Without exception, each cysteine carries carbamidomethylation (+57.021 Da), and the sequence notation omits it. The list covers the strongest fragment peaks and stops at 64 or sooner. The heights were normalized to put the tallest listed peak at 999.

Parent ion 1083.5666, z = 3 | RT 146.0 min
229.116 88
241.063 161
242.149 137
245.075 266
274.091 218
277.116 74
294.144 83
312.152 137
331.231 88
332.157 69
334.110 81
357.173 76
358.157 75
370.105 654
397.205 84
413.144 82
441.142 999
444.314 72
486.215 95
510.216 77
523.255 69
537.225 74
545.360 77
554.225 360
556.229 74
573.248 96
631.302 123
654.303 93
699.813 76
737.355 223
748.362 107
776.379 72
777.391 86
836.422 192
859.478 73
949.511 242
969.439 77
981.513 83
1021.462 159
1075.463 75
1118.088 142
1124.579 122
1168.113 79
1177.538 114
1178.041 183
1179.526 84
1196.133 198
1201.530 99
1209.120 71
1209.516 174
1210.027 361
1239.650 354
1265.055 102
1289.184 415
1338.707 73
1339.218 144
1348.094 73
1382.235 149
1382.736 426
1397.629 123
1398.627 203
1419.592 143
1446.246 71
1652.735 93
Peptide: EDIQSVVSGVTTAYNREQLWLANETLIAK (highly likely)
PTMs: none
Formula: C143H230N38O48
Calculated monoisotopic mass: 3247.6725 Da
Backbone bonds with an ion: 13 of 28
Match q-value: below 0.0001
Observed mass: 3247.678 Da
Annotated peaks: 245.075: b2, 331.231: y3, 357.173: internal DIQ, 358.157: b3, 444.314: y4, 486.215: b4, 545.360: y5, 556.229: b5-NH3, 573.248: b5, 654.303: b6-H2O, 859.478: y8, 981.513: y16++, 1118.088: y19++, 1196.133: y21++, 1239.650: y22++, 1289.184: y23++, 1338.707: y24++, 1339.218: y24++ isotope, 1382.235: y25++, 1382.736: y12-NH3, 1446.246: y26++

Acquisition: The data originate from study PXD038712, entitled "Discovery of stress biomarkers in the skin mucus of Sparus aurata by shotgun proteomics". The sample originates from Sparus aurata. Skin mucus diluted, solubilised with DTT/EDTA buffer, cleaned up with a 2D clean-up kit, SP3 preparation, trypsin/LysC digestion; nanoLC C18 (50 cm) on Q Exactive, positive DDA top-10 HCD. Sample conditions: material: skin mucus; treatment: repeated net-handling. Proteins were cut into peptides with trypsin. Measured on Q Exactive.